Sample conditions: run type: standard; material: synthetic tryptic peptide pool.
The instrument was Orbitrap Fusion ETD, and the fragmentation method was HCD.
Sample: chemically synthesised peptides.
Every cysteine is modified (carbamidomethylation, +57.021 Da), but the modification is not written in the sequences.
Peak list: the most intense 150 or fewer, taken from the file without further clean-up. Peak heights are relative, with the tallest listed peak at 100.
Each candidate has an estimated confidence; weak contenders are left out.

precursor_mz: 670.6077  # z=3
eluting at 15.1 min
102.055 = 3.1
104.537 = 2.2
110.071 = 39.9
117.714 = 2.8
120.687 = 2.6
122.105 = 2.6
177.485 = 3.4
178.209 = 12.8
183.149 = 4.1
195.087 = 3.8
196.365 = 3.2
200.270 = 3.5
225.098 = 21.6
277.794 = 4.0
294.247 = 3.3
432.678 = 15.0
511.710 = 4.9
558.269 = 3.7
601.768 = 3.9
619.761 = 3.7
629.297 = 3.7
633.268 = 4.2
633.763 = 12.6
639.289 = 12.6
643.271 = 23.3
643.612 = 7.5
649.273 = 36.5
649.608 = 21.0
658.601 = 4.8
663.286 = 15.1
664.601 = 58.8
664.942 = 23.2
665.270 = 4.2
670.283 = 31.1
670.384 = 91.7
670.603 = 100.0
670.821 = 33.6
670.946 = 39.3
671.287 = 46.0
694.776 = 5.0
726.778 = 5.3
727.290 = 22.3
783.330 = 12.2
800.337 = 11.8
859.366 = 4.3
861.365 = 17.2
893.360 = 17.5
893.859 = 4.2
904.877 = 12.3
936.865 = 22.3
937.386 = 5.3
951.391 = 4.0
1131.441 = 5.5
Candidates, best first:
  HSGYLADDEASHSM(ox)CSAR [almost certain, 99%]
Modified residues: oxidation on M14 | Explained intensity: 67% | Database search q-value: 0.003 | Observed mass: 2008.801 Da | Order not fixed by the main ion series: G3-Y4, S13-R18
Matched peaks:
imm(E) 102.06
imm(H) 110.07
b2 225.10
y7++ 432.68
y9++ 511.71
b5 558.27
b6 629.30
b12-H2O++ 633.27
y11++ 633.76
p-CH4SO+++ 649.27
p-CH4SO+++ isotope 649.61
y6-CH4SO 663.29
p-H2O+++ 664.60
p-H2O+++ isotope 664.94
p-H2O+++ 2nd isotope 665.27
p+++ 670.60
p+++ isotope 670.95
p+++ 2nd isotope 671.29
y13-CH4SO++ 694.78
y13++ 726.78
y6 727.29
y14++ 783.33
b8 859.37
y16-CH4SO++ 861.37
y16++ 893.36
y16++ isotope 893.86
y17-CH4SO++ 904.88
y17++ 936.87
y8 951.39